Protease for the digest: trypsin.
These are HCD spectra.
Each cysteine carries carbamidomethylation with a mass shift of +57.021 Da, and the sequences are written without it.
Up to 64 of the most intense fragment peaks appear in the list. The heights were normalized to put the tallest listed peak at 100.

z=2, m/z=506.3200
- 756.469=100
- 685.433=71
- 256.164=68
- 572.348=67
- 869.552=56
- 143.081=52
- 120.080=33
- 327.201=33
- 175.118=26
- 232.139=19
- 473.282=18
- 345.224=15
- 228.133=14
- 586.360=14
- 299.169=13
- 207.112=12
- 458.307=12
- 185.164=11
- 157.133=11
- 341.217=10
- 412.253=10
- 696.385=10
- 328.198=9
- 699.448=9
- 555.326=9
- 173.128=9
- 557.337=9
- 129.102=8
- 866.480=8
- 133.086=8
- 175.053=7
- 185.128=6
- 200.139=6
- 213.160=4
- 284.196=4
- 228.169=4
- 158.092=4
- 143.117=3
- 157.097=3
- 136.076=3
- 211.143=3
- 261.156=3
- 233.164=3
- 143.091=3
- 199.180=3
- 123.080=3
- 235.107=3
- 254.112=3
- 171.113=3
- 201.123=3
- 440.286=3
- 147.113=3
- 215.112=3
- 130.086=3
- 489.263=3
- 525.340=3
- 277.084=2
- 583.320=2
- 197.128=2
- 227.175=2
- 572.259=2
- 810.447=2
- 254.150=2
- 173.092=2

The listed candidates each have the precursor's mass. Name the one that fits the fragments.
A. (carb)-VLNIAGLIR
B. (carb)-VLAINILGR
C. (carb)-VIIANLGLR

B - (carb)-VLAINILGR.

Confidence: 90%
What each peak is: b1 (143.08); int LG-CO (143.12); int LA-CO (157.13); y1-NH3 (158.09); int LG (171.11); y1 (175.12); int LA (185.13); int IL-CO (199.18); int IN-CO (200.14); y2-NH3 (215.11); int IL (227.18); int IN (228.13); a2 (228.17); y2 (232.14); b2 (256.16); int ILG (284.20); int AIN (299.17); b3 (327.20); y3-NH3 (328.20); int INI (341.22); y3 (345.22); int LAIN (412.25); b4 (440.29); y4 (458.31); y5-NH3 (555.33); y5 (572.35); y6 (685.43); y7 (756.47); y8 (869.55)